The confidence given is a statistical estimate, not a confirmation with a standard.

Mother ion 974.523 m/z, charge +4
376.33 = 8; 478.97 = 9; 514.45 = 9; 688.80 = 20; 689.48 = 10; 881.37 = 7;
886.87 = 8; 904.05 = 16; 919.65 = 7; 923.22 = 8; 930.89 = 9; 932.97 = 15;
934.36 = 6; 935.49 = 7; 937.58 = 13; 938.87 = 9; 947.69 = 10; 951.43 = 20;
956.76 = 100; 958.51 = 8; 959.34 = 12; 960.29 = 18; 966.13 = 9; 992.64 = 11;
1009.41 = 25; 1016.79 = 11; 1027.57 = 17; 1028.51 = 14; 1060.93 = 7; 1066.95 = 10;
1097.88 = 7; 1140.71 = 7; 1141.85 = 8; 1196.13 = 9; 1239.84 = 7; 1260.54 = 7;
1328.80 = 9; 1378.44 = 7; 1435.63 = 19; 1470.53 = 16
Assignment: no peptide assigned
Neutral mass: 3894.063 Da

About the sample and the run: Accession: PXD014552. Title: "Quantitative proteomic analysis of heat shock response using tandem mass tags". Material from Saccharomyces cerevisiae was analysed. Reduction (TCEP), alkylation (iodoacetamide), chloroform-methanol cleanup, trypsin digestion, Sep-Pak desalting, TMT 2-plex labelling, basic-pH C18 fractionation into super-fractions, nano-LC C18 on Orbitrap Fusion/Lumos with CID MS2 ion trap and SPS-HCD MS3 (multinotch). Fragments were measured at unit resolution, so match them within 0.5 m/z.